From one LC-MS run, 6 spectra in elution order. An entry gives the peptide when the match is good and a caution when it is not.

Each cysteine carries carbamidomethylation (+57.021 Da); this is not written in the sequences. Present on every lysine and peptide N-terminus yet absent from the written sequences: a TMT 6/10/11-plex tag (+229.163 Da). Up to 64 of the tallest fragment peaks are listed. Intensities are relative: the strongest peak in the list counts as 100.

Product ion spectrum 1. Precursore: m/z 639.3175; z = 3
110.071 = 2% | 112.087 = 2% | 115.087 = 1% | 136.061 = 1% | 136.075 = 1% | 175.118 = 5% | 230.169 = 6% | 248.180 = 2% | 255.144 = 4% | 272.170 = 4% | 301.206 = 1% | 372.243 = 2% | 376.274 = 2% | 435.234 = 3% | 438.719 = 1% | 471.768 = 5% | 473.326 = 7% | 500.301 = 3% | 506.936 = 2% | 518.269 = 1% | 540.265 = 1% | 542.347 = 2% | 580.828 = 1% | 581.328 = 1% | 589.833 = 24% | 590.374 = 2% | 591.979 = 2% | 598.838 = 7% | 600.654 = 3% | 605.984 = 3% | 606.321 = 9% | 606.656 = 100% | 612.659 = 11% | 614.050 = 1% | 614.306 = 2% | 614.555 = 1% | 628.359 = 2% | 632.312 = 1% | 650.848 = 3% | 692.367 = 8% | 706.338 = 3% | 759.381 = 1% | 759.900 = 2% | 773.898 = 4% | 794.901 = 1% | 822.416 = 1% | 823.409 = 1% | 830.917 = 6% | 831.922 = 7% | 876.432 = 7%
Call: AAQQTGRPFNT(ph)YPR - secure
Calculated mass: 1914.9305 Da
Matched intensity: 60%
Cleavages seen: 9 of 13
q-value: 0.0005
What each peak is:
- 606.656: parent-H3PO4+++
- 692.367: b11-H3PO4++
- 876.432: y7-H3PO4
- 230.169: whole tag
- 471.768: b7++
- 175.118: y1
- 272.170: y2
- 255.144: y2-NH3
- 773.898: b12-H3PO4++
- 435.234: y3
- 650.848: b10++
- 500.301: b3
- 372.243: b2
- 112.087: imm(R-NH3)
- 628.359: b4
- 438.719: y7-H3PO4++
- 759.381: y13-H3PO4++
- 136.075: imm(Y)
- 301.206: b1
- 518.269: y4-H3PO4
- 632.312: y5-H3PO4

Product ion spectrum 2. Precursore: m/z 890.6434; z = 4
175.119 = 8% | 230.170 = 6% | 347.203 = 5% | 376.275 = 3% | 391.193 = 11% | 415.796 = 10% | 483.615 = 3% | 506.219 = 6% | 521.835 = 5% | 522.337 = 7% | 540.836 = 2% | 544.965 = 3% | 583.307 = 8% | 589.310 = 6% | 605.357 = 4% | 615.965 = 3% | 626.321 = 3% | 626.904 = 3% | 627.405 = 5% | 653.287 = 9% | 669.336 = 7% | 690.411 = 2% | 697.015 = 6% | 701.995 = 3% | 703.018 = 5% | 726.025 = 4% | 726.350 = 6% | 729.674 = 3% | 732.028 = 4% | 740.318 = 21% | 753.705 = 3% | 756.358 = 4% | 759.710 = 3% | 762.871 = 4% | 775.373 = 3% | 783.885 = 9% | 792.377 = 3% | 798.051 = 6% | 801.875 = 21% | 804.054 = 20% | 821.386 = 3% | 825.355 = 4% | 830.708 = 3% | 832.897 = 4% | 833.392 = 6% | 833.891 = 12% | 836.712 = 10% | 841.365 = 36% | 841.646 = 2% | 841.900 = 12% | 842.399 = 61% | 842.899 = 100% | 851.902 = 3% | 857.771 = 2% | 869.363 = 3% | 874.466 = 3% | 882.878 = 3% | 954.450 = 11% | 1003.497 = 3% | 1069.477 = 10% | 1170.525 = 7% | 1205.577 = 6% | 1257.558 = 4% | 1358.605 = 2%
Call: RAEHKEGLS(ph)S(ph)DDEETSTDITSFDSER - probable
Calculated mass: 3558.5442 Da
Matched intensity: 25%
Cleavages seen: 14 of 25
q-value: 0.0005
What each peak is:
- 841.365: y7
- 740.318: y6
- 391.193: y3
- 954.450: y8
- 1069.477: y9
- 653.287: y5
- 175.119: y1
- 1170.525: y10
- 230.170: whole tag
- 506.219: y4
- 1257.558: y11
- 605.357: b6++
- 869.363: b18+++
- 540.836: b5++
- 1358.605: y12
- 690.411: b8++

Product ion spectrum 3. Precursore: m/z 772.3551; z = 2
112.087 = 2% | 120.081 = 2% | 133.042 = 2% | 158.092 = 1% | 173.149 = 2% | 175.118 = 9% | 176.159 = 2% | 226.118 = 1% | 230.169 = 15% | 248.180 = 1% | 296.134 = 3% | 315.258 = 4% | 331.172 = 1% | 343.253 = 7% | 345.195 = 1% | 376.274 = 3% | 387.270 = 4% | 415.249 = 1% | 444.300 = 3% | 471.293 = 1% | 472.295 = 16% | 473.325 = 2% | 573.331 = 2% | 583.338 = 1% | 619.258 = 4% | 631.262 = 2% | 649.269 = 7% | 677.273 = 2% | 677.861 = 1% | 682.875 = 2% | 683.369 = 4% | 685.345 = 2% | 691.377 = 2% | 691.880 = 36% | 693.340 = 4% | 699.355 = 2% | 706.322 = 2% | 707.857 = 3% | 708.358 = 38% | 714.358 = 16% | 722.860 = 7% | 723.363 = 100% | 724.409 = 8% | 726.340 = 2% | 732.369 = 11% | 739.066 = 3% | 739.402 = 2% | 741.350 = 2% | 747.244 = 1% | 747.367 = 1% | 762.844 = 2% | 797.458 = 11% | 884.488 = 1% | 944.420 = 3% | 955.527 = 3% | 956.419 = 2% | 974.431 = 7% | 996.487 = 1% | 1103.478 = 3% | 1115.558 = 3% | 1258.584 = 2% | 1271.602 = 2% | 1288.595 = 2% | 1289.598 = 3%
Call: LEPLDSACS(ph)SR - uncertain; or LEPLDSACSS(ph)R - uncertain
These differ only in where the modification sits.
What each peak is under the best match:
- 723.363: parent-H3PO4++
- 472.295: b2
- 230.169: whole tag
- 797.458: b5
- 175.118: y1
- 343.253: b1
- 649.269: y6-H3PO4
- 974.431: y9-H3PO4
- 315.258: a1
- 955.527: b7
- 444.300: a2
- 1115.558: b8
- 1103.478: y10-H3PO4
- 133.042: imm(C(cam))
- 112.087: imm(R-NH3)
- 1271.602: b10-H3PO4
- 747.244: y6
- 884.488: b6
- 331.172: y3-H3PO4
- 158.092: y1-NH3

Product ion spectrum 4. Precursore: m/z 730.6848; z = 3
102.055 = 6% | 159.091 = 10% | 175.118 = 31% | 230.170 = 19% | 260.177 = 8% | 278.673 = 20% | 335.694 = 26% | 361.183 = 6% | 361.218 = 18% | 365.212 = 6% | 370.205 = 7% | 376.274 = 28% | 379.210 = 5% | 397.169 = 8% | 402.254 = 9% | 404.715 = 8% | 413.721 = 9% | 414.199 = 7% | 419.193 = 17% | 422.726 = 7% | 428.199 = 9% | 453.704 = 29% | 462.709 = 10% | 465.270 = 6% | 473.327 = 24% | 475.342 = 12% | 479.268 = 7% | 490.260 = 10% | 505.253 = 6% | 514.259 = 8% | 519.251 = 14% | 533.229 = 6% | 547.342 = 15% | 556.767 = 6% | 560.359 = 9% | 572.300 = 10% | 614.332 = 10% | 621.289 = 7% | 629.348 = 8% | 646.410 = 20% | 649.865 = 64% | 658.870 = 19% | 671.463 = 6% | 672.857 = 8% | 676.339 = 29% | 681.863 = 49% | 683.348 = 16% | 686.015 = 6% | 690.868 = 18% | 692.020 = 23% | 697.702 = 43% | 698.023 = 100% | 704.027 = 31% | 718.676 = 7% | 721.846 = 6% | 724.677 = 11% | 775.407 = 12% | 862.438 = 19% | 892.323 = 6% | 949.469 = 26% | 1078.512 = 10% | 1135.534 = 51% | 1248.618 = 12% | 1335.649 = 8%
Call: RTS(ph)NSSIGESSVWESVR - favoured; or RT(ph)SNSSIGESSVWESVR - outside chance
These differ only in where the modification sits.
What each peak is under the best match:
- 698.023: parent-H3PO4+++
- 1135.534: y10
- 175.118: y1
- 676.339: y5
- 335.694: b4-H3PO4++
- 949.469: y8
- 278.673: b3-H3PO4++
- 230.170: whole tag
- 862.438: y7
- 361.218: y3
- 419.193: b5-H2O++
- 519.251: b7-H2O++
- 1248.618: y11
- 775.407: y6
- 724.677: parent-H2O+++
- 462.709: b6-H2O++
- 572.300: b9-H3PO4++
- 490.260: y4
- 159.091: imm(W)
- 1078.512: y9
- 428.199: b5++
- 1335.649: y12
- 621.289: b9++
- 479.268: b7-H3PO4++
- 422.726: b6-H3PO4++
- 102.055: imm(E)
- 556.767: b8++
- 379.210: b5-H3PO4++

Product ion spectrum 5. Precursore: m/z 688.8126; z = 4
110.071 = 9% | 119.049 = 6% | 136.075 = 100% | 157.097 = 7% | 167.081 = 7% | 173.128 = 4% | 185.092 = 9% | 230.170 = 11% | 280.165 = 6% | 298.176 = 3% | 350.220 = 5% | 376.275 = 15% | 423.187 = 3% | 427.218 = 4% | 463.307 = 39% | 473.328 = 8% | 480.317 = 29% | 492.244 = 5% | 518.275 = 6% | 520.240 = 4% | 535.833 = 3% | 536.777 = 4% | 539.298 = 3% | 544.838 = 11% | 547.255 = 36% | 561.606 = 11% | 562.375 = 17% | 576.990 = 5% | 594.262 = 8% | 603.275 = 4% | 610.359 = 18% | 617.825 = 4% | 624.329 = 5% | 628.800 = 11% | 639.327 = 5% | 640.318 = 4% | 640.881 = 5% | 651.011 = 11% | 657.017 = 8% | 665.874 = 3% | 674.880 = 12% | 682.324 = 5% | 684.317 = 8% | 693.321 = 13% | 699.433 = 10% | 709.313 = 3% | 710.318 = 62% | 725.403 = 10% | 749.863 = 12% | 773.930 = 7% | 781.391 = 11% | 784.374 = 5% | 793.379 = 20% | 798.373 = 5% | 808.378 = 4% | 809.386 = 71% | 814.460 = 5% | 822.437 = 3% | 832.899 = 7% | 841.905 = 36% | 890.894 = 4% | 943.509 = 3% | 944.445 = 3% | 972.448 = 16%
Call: DSDYVYPSLES(ph)DEEDHVSK - secure
Calculated mass: 2751.2206 Da
Matched intensity: 70%
Cleavages seen: 11 of 18
What each peak is:
- 136.075: imm(Y)
- 809.386: b5
- 710.318: b4
- 463.307: y2
- 841.905: y13-H3PO4++
- 547.255: b3
- 793.379: y12-H3PO4++
- 562.375: y3
- 972.448: b6
- 376.275: y1
- 693.321: y10-H3PO4++
- 749.863: y11-H3PO4++
- 628.800: y9-H3PO4++
- 781.391: a5
- 230.170: whole tag
- 699.433: y4
- 185.092: internal PS
- 110.071: imm(H)
- 594.262: y13+++
- 167.081: internal PS-H2O
- 157.097: internal PS-CO
- 280.165: internal PSL-H2O
- 814.460: y5
- 350.220: y4++
- 682.324: a4
- 890.894: y13++
- 427.218: internal PSLE
- 536.777: y7++
- 298.176: internal PSL
- 943.509: y6

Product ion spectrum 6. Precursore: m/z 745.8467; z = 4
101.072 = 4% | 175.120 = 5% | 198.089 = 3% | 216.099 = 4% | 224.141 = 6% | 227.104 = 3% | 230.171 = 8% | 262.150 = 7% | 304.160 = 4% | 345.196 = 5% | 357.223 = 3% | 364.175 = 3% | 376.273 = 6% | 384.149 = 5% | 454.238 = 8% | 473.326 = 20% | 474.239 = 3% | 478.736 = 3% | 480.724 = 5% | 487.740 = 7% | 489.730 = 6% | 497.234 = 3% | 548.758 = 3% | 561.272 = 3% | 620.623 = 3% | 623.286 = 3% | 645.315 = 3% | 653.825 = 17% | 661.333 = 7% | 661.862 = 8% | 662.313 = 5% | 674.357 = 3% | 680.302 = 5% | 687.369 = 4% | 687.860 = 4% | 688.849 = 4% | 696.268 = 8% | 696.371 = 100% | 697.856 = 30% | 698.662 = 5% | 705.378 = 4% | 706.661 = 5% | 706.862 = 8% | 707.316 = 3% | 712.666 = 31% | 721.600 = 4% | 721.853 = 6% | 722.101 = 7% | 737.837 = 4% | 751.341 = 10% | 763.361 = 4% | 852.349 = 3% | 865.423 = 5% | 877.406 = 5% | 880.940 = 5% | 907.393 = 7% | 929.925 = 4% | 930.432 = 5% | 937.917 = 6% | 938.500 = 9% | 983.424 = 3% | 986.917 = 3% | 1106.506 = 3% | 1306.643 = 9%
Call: DYDGAS(ph)SIGQGSQVPLLQEHDAGGNR - outside chance; or DYDGASS(ph)IGQGSQVPLLQEHDAGGNR - outside chance; or DYDGASSIGQGS(ph)QVPLLQEHDAGGNR - outside chance
These differ only in where the modification sits.
What each peak is under the best match:
- 653.825: y12++
- 751.341: b5
- 1306.643: y12
- 230.171: whole tag
- 907.393: b7-H3PO4
- 175.120: y1
- 680.302: b4
- 345.196: b1
- 548.758: y10++
- 623.286: b3
- 983.424: y9
- 1106.506: y21-H2O++
- 645.315: y12-NH3++
- 474.239: y5

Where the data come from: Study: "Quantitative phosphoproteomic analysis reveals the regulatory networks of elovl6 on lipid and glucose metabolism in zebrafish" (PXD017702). Derived from Danio rerio. Sample details: material: liver; extract: IMAC phosphopeptide enrichment; tmt mix: wild type and elovl6 knockout livers. The enzyme used for digestion was trypsin. The fragmentation method was HCD, and the measurements were made on Q Exactive Plus.